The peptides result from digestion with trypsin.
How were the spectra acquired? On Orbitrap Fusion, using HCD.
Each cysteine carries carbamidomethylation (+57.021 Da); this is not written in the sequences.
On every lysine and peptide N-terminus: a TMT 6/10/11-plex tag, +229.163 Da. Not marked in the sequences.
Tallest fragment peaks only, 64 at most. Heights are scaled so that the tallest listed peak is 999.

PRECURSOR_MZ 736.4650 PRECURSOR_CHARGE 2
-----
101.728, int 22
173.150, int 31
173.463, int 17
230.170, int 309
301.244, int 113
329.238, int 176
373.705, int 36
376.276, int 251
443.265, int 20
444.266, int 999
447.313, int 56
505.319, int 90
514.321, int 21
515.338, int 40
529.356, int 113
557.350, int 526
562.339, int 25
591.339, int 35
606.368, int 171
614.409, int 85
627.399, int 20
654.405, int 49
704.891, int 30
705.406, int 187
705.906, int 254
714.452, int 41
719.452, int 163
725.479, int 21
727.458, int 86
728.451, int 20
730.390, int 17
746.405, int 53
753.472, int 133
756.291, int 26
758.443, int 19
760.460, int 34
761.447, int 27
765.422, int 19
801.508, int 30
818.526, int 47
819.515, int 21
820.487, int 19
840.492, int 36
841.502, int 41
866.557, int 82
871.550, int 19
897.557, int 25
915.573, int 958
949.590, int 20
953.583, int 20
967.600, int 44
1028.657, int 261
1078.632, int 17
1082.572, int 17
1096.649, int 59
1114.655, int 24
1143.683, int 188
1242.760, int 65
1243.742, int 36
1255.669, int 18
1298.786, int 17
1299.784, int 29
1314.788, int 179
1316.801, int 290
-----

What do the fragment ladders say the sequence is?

The precursor m/z of 736.4650 at charge 2+ translates to a neutral mass of 1470.915 Da.

For the y series, read from the C-terminus and start from water plus a proton (19.018):
y1 376.276: +357.258 = K(+229.16)
y2 505.319: +129.043 = E
y3 606.368: +101.049 = T
y4 719.452: +113.084 = L/I
y5 818.526: +99.074 = V
y6 915.573: +97.047 = P
y7 1028.657: +113.084 = L/I
y8 1143.683: +115.026 = D
Intact peptide (MH+) less the final y ion: 328.24 = V with the terminal +229.16

The b ions, taken from the N-terminus, build up from a proton (1.007):
b1 329.238: +328.231 = V with the terminal +229.16
b2 444.266: +115.028 = D
b3 557.350: +113.084 = L/I
b4 654.405: +97.055 = P
b5 753.472: +99.067 = V
b6 866.557: +113.085 = L/I
b7 967.600: +101.043 = T
b8 1096.649: +129.049 = E
End of the b ladder to MH+ - H2O: 357.26 = K(+229.16)

The peptide assignment is VDIPVLTEK, for which the calculated mass is 1470.906 Da. The masses do not tell L from I, so that choice is not read from the ladders.

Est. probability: 0.99
Ions assigned:
mz,ion
230.170,whole tag
301.244,a_1
329.238,b_1
376.276,y_1
444.266,b_2
505.319,y_2
529.356,a_3
557.350,b_3
606.368,y_3
654.405,b_4
719.452,y_4
725.479,a_5
727.458,precursor-H2O++
753.472,b_5
818.526,y_5
866.557,b_6
897.557,y_6-H2O
915.573,y_6
949.590,b_7-H2O
967.600,b_7
1028.657,y_7
1078.632,b_8-H2O
1096.649,b_8
1143.683,y_8